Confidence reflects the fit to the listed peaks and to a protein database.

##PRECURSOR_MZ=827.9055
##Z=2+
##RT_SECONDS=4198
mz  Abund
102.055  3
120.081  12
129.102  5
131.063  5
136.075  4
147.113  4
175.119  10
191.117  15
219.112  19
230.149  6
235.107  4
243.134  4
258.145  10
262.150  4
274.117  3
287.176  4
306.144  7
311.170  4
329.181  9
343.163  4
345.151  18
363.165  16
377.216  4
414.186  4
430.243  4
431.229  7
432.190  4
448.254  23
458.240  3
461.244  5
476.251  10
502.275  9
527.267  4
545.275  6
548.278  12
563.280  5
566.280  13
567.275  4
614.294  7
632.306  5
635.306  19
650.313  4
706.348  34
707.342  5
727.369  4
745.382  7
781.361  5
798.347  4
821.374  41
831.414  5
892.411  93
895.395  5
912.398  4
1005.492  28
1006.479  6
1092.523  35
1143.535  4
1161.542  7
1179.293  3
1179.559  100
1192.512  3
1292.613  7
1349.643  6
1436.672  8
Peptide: AFSGISSIADASSAQSR [99%]
Mods: none
Precursor mass error: +0.4 ppm
Share of listed intensity explained: 75%
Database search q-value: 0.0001
Source protein: CCB4 (Mp_1g18930, A0AAF6ARQ5)
Residues: 76-92
Organism: Marchantia polymorpha
Residues the ladder does not order: A1-F2, A14-Q15
Annotation: F immonium = 120.081, y1 = 175.119, a2 = 191.117, b2 = 219.112, internal-FS = 235.107, internal-SGI = 258.145, y2 = 262.150, b3 = 306.144, b4-H2O = 345.151, b4 = 363.165, a5 = 448.254, b5-H2O = 458.240, y4 = 461.244, b5 = 476.251, b6-H2O = 545.275, y5 = 548.278, b6 = 563.280, b7-H2O = 632.306, y6 = 635.306, b7 = 650.313, y7 = 706.348, b8-H2O = 745.382, y8 = 821.374, y9 = 892.411, y10 = 1005.492, y11 = 1092.523, y12-H2O = 1161.542, y12 = 1179.559

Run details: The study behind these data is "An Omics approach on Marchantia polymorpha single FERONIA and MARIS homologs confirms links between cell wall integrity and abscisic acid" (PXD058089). The biological material was derived from Marchantia polymorpha. Sample details: run type: fraction series; material: thallus with rhizoids; pooled conditions: Tak-1, Tak-2, Mpfer-1, Mpmri-1; extract: strong cation exchange fractionation; fraction: SCX fraction 6. Proteolysis was carried out with trypsin. The peptide ions were fragmented by HCD; the mass spectrometer was Q Exactive Plus.